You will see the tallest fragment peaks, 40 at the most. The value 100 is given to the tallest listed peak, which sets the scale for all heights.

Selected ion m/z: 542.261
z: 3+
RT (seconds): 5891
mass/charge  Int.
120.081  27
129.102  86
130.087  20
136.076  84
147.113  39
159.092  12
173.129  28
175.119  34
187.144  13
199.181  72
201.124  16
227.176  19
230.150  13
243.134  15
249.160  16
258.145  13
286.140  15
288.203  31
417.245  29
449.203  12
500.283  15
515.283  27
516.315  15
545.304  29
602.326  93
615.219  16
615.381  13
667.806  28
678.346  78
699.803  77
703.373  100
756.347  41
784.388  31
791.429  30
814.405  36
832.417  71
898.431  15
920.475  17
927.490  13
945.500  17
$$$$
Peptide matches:
- LIDM[Oxidation]THNPYFTEK: probable
Explained intensity: 41%
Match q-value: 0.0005
Source protein: Integrator complex assembly factor Brat1 (Brat1, Q9VDE8)
Stretches of unproven order: D3-H6, P8-E12
Ions assigned:
  129.102 y1-H2O
  136.076 imm Y
  699.803 y11++
  199.181 a2
  756.347 y12++
  147.113 y1
  784.388 y6
  667.806 y11-CH4SO++
  120.081 imm F
  130.087 y1-NH3
  227.176 b2
  898.431 y7
  258.145 y2-H2O
Further peaks fit a co-eluting peptide: TKADVYLETGQELR [z=3] - y1 175.119, b2 230.150, y2 288.203, y3 417.245, b5 515.283, y4 545.304, y5 602.326, b6 678.346, y6 703.373, b7 791.429, y7 832.417, b8 920.475, y8 945.500

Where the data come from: The sample analysed here came from Drosophila melanogaster. Conditions of this sample: strain: S2R+; material: cells; genotype: control knockdown (lacZ dsRNA). Digested with trypsin. Acquisition details: instrument Q Exactive Plus, fragmentation HCD.